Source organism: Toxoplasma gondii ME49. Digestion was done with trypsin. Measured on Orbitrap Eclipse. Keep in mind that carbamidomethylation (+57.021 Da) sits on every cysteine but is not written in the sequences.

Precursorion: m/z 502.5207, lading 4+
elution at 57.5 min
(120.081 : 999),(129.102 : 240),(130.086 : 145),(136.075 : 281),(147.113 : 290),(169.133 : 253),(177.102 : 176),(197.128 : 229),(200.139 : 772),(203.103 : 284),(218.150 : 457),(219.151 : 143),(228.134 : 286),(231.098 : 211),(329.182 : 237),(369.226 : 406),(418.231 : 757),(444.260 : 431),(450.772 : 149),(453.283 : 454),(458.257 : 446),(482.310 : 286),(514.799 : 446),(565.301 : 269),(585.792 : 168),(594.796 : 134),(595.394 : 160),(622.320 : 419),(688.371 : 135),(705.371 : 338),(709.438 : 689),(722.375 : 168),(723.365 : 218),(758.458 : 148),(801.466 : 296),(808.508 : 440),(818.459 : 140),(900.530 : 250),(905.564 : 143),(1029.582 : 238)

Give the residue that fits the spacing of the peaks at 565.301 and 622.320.
A residue mass of 57.021, that of glycine (G), matches the observed gap of 57.019.

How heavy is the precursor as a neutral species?
Neutral mass = 4 × (m/z − 1.00728) = 2006.054 Da.

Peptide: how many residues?
It contains 18 residues.

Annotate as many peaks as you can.
147.113 [y1+ +K], 218.150 [y2+ +A], 418.231 [y4+ +AE], 565.301 [y5+ +F], 622.320 [y6+ +G], 228.134 [b2+ +NL], 453.283 [b4+ +PK], 705.371 [b6+ +DH], 458.257 [b8++ +PI], 514.799 [b9++ +L], 129.102 [y1-H2O+], 130.086 [y1-NH3+], 329.182 [y3-H2O+], 200.139 [a2+], 120.081 [imm. F]

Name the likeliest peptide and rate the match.
NLPKDHPILVEEGFAEAK (very high)
Probable co-eluting peptide: VPVNLLPPR, charge 2, m/z 502.82; its peaks: 197.128 [b2+], 369.226 [y3+], 482.310 [y4+], 595.394 [y5+], 709.438 [y6+], 808.508 [y7+], 905.564 [y8+]